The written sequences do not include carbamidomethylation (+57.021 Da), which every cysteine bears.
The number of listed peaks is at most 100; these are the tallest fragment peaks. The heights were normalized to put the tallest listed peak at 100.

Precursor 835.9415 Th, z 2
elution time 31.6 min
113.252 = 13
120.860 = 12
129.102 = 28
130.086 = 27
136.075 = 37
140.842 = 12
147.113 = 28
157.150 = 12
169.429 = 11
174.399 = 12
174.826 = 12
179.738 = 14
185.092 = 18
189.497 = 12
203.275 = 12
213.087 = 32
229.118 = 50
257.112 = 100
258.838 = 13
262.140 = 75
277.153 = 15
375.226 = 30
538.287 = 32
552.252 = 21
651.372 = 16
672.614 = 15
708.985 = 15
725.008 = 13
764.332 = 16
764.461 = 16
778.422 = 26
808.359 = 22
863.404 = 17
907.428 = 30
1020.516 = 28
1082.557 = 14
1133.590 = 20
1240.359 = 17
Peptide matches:
#1 (+26)-TEVSNNHVLIYLDK [likely]
Assigned peaks:
- 147.113: y1 +K
- 262.140: y2 +D
- 375.226: y3 +L
- 538.287: y4 +Y
- 651.372: y5 +I
- 764.461: y6 +L
- 257.112: b2 +(+26)-TE
- 808.359: b7
- 907.428: b8 +V
- 1020.516: b9 +L
- 1133.590: b10 +I
- 129.102: y1-H2O
- 130.086: y1-NH3
- 229.118: a2
- 277.153: int IY
- 136.075: immonium Y

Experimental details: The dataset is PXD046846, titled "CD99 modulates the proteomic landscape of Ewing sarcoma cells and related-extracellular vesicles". Sample from Homo sapiens. Sample details: strain: TC-71; material: extracellular vesicles from cell culture medium; health: Ewing sarcoma; medium: IMDM with 10% vesicle-depleted fetal bovine serum; time: 24 h conditioning; extract: RIPA lysate, tryptic digest. The sample was digested using trypsin. Note that the instrument was Q Exactive.